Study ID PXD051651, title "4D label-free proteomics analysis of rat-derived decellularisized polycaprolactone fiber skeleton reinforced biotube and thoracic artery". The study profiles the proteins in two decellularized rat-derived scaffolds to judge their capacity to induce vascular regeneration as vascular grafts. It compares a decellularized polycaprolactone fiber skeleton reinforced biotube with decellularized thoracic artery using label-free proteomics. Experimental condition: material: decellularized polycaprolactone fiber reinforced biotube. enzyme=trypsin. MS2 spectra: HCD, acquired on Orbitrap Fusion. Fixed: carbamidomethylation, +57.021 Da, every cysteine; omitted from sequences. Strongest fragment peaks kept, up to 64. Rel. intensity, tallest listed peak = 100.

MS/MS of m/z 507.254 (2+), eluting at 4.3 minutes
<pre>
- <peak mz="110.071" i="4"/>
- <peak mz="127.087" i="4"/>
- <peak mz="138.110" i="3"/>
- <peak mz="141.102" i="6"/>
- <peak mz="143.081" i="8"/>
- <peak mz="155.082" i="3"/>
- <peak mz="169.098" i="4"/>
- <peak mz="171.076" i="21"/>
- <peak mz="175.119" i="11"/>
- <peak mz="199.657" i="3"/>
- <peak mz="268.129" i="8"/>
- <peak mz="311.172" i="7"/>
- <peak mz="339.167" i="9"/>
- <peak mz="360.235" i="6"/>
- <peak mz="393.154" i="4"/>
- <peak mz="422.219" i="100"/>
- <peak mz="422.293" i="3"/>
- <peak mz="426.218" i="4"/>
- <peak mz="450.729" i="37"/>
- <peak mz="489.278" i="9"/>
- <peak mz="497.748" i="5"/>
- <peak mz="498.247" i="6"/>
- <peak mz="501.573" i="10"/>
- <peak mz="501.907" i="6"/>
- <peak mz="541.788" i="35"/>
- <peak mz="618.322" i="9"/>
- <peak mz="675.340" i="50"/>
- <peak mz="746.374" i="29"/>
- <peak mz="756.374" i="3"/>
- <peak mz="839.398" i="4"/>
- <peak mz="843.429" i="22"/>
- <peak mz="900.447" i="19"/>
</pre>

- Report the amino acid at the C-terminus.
  Arginine, R.

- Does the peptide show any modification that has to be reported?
  No, none.

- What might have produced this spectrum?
  PGPSGEEGKR - 99%

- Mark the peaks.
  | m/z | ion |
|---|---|
| 675.340 | y(6) |
| 175.119 | y(1) |
| 489.278 | y(4) |
| 339.167 | b(4) |
| 618.322 | y(5) |
| 311.172 | a(4) |
| 360.235 | y(3) |
| 498.247 | parent-H2O++ |
| 127.087 | a(2) |
| 839.398 | b(9) |
| 155.082 | b(2) |

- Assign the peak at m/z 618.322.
  m/z 618.322 represents y(5), namely the last 5 residues (EEGKR), charge 1+.

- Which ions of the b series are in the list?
  b2, b4 and b9.